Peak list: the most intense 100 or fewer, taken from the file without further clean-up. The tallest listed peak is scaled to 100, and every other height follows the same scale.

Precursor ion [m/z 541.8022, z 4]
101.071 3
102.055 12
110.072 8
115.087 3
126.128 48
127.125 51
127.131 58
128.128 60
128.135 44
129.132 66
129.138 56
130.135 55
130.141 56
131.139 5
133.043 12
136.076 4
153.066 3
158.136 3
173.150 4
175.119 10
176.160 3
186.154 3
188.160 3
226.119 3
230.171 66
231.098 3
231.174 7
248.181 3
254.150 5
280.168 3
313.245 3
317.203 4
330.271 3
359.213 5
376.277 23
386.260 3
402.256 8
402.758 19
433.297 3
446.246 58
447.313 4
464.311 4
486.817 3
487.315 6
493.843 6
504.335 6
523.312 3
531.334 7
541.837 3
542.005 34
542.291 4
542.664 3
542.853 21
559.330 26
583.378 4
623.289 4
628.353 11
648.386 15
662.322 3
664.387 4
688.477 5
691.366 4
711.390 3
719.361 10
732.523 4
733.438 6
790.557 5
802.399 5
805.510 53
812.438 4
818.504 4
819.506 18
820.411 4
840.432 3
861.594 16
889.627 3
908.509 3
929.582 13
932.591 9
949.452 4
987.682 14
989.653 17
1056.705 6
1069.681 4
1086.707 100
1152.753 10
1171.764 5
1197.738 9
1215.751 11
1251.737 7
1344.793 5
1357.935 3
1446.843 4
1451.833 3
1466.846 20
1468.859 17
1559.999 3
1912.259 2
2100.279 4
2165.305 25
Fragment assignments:
  1086.71 y5
  230.17 intact tag
  129.13 tag reporter
  128.13 tag reporter
  127.13 tag reporter
  446.25 b2
  129.14 tag reporter
  130.14 tag reporter
  130.14 tag reporter
  127.13 tag reporter
  126.13 tag reporter
  128.14 tag reporter
  559.33 b3
  376.28 y1
  989.65 y4
  861.59 y3
  133.04 C(cam) immonium
  102.06 E immonium
  1215.75 y6
  719.36 b4
  1197.74 y6-H2O
  231.17 intact tag 13C
  531.33 a3
  504.34 y2
  802.40 b5-H2O
  131.14 tag reporter
  1344.79 y7
  317.20 b1
  949.45 b6
  820.41 b5
  1069.68 y5-NH3
  664.39 y7-NH3 2+
  691.37 a4
  583.38 internal PQK[TMT6plex]
  486.82 y4-NH3 2+
  101.07 Q immonium
Assignment: [TMT6plex]-SEIC[Carbamidomethyl]TEEPQK[TMT6plex]QK[TMT6plex] - 0.99
PTMs: a TMT 6/10/11-plex tag on the N-terminus, carbamidomethylation on C4, a TMT 6/10/11-plex tag on K10 and a TMT 6/10/11-plex tag on K12; Monoisotopic mass: 2163.1814 Da; Precursor error: -0.8 ppm; Bond coverage: 11 of 11; Organism: Homo sapiens; Measured neutral mass: 2163.180 Da

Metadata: The sample derives from Homo sapiens. Experimental condition: strain: iPSC line with NKX2-1 GFP and SFTPC tdTomato reporters; material: iPSC-derived alveolar epithelial type 2 cells; genotype: doxycycline-inducible KRAS G12D in AAVS1; extract: whole proteome; tmt mix: doxycycline vs vehicle. The digest was prepared with trypsin. Note that the instrument was Q Exactive HF-X. These are deconvoluted peaks, so an ion of higher charge, the precursor included, can appear at its 1+ m/z.